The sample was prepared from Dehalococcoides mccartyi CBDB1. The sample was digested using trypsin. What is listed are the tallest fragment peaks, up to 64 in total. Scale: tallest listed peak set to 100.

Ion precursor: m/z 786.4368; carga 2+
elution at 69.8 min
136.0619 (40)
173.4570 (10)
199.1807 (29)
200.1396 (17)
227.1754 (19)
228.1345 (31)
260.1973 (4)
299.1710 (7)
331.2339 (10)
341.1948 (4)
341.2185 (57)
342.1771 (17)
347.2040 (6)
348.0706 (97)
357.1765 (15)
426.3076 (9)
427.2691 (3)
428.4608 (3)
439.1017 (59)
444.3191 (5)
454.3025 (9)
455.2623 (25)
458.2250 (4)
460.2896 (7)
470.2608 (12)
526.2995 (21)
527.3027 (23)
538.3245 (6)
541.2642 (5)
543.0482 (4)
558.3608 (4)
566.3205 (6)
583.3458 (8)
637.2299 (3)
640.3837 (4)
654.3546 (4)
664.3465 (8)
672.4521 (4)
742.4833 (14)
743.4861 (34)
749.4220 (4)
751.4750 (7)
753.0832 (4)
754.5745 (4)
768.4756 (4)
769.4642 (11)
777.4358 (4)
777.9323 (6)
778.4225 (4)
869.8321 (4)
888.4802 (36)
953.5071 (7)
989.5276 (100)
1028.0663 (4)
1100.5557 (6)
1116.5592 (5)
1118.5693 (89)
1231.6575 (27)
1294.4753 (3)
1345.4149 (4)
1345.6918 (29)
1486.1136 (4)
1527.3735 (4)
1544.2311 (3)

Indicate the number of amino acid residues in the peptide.
Number of residues: 14.

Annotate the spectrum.
347.2040 [y3] | 460.2896 [y4] | 888.4802 [y8] | 989.5276 [y9] | 1118.5693 [y10] | 1231.6575 [y11] | 1345.6918 [y12] | 227.1754 [b2] | 341.2185 [b3] | 454.3025 [b4] | 583.3458 [b5] | 1100.5557 [y10-H2O] | 664.3465 [y12-H2O^2] | 566.3205 [b5-NH3] | 199.1807 [a2] | 426.3076 [a4] | 777.4358 [precursor-H2O^2] | 200.1396 [internal IN-CO] | 228.1345 [internal IN] | 357.1765 [internal NLE] | 458.2250 [internal NLET] | 470.2608 [internal INLE] | 777.9323 [precursor-H2O^2 M+1]

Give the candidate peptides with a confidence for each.
LINLETTPTELATR, probability 99%

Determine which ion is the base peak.
m/z 989.5276 represents y9, namely the last 9 residues (TTPTELATR), charge 1+.

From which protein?
Transcription termination factor Rho (rho, A0A916P5H5), residues 147 to 160.